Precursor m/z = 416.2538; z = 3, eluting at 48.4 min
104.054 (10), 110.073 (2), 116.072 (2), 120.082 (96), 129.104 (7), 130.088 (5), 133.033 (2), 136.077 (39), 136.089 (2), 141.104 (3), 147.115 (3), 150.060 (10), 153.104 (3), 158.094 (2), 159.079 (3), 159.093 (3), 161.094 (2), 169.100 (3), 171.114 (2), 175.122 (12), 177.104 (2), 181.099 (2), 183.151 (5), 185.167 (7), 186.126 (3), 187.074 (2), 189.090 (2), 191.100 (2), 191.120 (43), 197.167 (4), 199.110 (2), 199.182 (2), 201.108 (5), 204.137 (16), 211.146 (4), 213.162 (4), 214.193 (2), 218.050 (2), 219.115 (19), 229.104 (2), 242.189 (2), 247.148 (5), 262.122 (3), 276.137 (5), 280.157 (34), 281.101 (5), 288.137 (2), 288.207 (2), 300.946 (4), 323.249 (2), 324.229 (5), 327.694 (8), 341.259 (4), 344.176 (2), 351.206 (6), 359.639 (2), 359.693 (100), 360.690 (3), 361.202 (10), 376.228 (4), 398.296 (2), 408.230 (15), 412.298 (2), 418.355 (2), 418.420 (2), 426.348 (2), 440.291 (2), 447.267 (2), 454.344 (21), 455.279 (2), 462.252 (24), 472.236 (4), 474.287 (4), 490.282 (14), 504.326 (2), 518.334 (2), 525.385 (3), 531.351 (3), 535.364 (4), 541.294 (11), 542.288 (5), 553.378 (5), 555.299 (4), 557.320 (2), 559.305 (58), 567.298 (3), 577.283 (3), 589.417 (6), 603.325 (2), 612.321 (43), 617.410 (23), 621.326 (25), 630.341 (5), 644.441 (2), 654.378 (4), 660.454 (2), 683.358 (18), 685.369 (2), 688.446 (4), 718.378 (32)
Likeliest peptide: KLVLYAPTWR, 80%; or KIVLYAPTWR, 15%
These differ only by I and L, which have the same mass.
Annotation, taking the likeliest candidate: Y immonium (136.077), y1-NH3 (158.094), W immonium (159.093), y1 (175.122), a2 (214.193), b2 (242.189), y4^2 (280.157), b3-H2O (323.249), b3-NH3 (324.229), b3 (341.259), y2-NH3 (344.176), y2 (361.202), int(VLY) (376.228), a4 (426.348), int(VLYA) (447.267), b4 (454.344), y3 (462.252), y4-H2O (541.294), y4 (559.305), a5 (589.417), b5 (617.410), y5 (630.341), a6 (660.454), b6 (688.446)

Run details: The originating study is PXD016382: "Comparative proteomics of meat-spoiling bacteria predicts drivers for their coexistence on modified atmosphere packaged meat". The sample: material: bacterial cells; medium: meat simulation medium; time: exponential growth phase. The peptides come from proteins digested with trypsin. Which instrument and fragmentation? Q Exactive HF-X and HCD.